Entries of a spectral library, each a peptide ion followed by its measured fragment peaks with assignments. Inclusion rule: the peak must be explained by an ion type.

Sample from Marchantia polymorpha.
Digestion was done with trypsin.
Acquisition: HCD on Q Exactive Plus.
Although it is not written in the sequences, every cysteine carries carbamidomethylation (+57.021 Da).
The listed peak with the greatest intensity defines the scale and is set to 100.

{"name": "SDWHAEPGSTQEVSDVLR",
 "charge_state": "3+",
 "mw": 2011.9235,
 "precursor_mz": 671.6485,
 "msms": [[101.07, 19, "Imm-Q"], [110.07, 11, "Imm-H"], [155.08, 7, "internal-PG"], [159.09, 10, "Imm-W"], [175.12, 23, "y1"], [212.10, 7, "internal-TQ-H2O"], [230.11, 16, "internal-TQ"], [258.11, 9, "internal-QE"], [288.20, 10, "y2"], [338.14, 7, "internal-HAE"], [387.27, 32, "y3"], [440.68, 9, "b8 2+"], [464.25, 15, "y8-H2O 2+"], [484.20, 8, "b9 2+"], [502.30, 21, "y4"], [524.22, 11, "internal-WHAE"], [526.21, 22, "b4"], [589.33, 100, "y5"], [597.24, 24, "b5"], [600.26, 8, "internal-PGSTQE"], [663.27, 8, "b12 2+"], [688.40, 83, "y6"], [726.28, 75, "b6"], [799.43, 11, "y7-H2O"], [817.44, 73, "y7"], [880.36, 20, "b8"], [928.47, 15, "y8-NH3"], [945.50, 23, "y8"], [949.37, 16, "b9-H2O"], [967.39, 12, "b9"], [1050.42, 9, "b10-H2O"]]}
Est. probability: 99%

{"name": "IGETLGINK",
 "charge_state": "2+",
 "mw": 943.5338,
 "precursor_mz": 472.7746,
 "msms": [[102.06, 10, "Imm-E"], [129.10, 19, "y1-H2O"], [130.09, 5, "y1-NH3"], [143.12, 12, "a2"], [147.11, 16, "y1"], [171.11, 37, "b2"], [187.07, 5, "internal-GE"], [187.14, 7, "internal-TL-CO"], [215.14, 5, "internal-TL"], [244.13, 5, "y2-NH3"], [261.16, 33, "y2"], [288.12, 9, "internal-GET"], [300.16, 7, "b3"], [374.24, 6, "y3"], [383.19, 8, "b4-H2O"], [401.20, 6, "b4"], [431.26, 30, "y4"], [544.34, 17, "y5"], [553.30, 6, "b6-H2O"], [571.31, 6, "b6"], [645.39, 28, "y6"], [756.43, 5, "y7-H2O"], [774.43, 18, "y7"], [813.44, 11, "y8-H2O"], [831.46, 100, "y8"]]}
Est. probability: 99%

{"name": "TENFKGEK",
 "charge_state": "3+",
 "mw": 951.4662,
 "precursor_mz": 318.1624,
 "msms": [[102.06, 23, "Imm-E"], [120.08, 50, "Imm-F"], [129.10, 100, "y1-H2O"], [130.09, 38, "y1-NH3"], [147.11, 52, "y1"], [203.10, 19, "a2"], [226.08, 10, "internal-EN-H2O"], [231.10, 8, "b2"], [244.09, 7, "internal-EN"], [258.14, 5, "y2-H2O"], [276.17, 6, "internal-FK"], [304.67, 8, "y5 2+"], [315.17, 5, "y3-H2O"], [333.18, 46, "y3"], [353.18, 12, "y6-NH3 2+"], [361.70, 16, "y6 2+"], [417.21, 54, "y7-H2O 2+"], [426.22, 11, "y7 2+"], [461.27, 18, "y4"], [608.34, 24, "y5"]]}
Est. probability: 99%